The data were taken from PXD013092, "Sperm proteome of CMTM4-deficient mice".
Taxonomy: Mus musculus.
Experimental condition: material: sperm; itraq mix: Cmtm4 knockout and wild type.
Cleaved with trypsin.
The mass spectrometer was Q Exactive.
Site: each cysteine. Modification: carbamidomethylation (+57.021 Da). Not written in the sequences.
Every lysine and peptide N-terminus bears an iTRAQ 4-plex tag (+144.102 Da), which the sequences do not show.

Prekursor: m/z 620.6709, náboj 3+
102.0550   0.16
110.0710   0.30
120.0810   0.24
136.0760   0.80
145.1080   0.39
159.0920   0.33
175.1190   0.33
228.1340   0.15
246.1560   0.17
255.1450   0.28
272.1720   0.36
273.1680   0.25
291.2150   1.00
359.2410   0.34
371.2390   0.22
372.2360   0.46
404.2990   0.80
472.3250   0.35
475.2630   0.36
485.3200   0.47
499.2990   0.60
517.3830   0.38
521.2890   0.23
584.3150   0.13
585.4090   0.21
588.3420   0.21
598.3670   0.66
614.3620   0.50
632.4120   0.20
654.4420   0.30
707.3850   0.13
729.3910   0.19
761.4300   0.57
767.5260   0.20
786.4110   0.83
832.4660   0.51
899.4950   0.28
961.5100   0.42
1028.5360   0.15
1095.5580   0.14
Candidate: QVIEN(deam)GIEAYVQVPR
Confidence: very strong
Mods: deamidation on N5 | Formula: C80[13C]3H134N21[15N]O26 | Theoretical neutral mass: 1858.9911 Da | Explained intensity: 59% | Backbone bonds with an ion: 14 of 14 | Protein: Dynein axonemal heavy chain 3 (Dnah3, Q8BW94) | Location: 1227-1241 | Order taken from the database: none
Ion assignments:
y(1): 175.12
y(2): 272.17
y(3): 371.24
y(4): 499.30
y(5): 598.37
y(6): 761.43
y(7): 832.47
y(8): 961.51
b(1): 273.17
b(2): 372.24
b(3): 485.32
b(4): 614.36
b(5): 729.39
b(6): 786.41
b(7): 899.50
b(8): 1028.54
y(2)-17: 255.15
internal VQ: 228.13
immonium E: 102.06
immonium Y: 136.08
cleaved tag: 145.11